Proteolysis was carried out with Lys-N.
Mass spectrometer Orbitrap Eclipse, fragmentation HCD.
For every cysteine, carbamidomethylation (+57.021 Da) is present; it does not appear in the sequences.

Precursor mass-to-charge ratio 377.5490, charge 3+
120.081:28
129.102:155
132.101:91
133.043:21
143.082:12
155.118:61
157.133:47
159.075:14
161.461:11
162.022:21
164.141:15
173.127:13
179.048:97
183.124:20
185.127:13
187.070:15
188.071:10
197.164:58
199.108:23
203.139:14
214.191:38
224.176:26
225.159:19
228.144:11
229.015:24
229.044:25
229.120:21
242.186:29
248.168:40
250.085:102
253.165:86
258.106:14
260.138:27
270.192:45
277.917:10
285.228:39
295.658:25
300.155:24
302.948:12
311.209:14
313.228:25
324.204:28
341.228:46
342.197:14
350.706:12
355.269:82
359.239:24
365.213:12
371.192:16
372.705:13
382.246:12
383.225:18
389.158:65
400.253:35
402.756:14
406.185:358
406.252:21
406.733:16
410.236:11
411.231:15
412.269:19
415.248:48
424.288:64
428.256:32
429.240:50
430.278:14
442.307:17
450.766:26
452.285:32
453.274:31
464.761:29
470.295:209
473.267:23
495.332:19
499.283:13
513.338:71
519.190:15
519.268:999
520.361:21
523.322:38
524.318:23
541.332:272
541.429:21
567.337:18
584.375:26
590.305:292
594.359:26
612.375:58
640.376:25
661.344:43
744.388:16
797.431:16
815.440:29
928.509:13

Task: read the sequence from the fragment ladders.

With m/z 377.5490 and charge 3+, the precursor has a neutral mass of 1129.625 Da.

Series: y; read from: C-terminus; start: water plus a proton (19.018):
y1 179.048: +160.030 = C(+57.02)
y2 250.085: +71.037 = A
y3 406.185: +156.100 = R
y4 519.268: +113.083 = L/I
y5 590.305: +71.037 = A
y6 661.344: +71.039 = A
The whole peptide (MH+) lies 469.29 above the last y ion, matching a gap of unknown composition

b ladder from the N-terminus, baseline proton = 1.007:
b2 242.186: +241.179 = perhaps K + L/I (order unknown)
b3 355.269: +113.083 = L/I
b4 470.295: +115.026 = D
b5 541.332: +71.037 = A
b6 612.375: +71.043 = A

So far the sequence reads <gap 241.179>LDAALRAC, with masses in place of the unread parts. Any L could be I.

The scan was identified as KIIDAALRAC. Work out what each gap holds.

KI weighs 241.179, for the gap of 241.179.
Whole peptide: calculated 1129.628 Da, measured 1129.625.

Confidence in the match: 0.99
Fragment assignments: {"519.268": "y4", "406.185": "y3", "590.305": "y5", "541.332": "b5", "470.295": "b4", "250.085": "y2", "179.048": "y1", "355.269": "b3", "513.338": "a5", "389.158": "y3-NH3", "612.375": "b6", "157.133": "internal AL-CO", "341.228": "internal ALR", "270.192": "internal LR", "661.344": "y6", "214.191": "a2", "523.322": "b5-H2O", "452.285": "b4-H2O", "242.186": "b2", "260.138": "y4(2+)", "224.176": "b2-H2O", "584.375": "a6", "594.359": "b6-H2O", "295.658": "y5(2+)", "300.155": "internal IDA", "133.043": "imm(C(cam))", "225.159": "b2-NH3", "371.192": "internal IDAA", "187.070": "internal DA", "258.106": "internal DAA", "159.075": "internal DA-CO", "185.127": "internal AL", "143.082": "internal AA", "228.144": "internal RA"}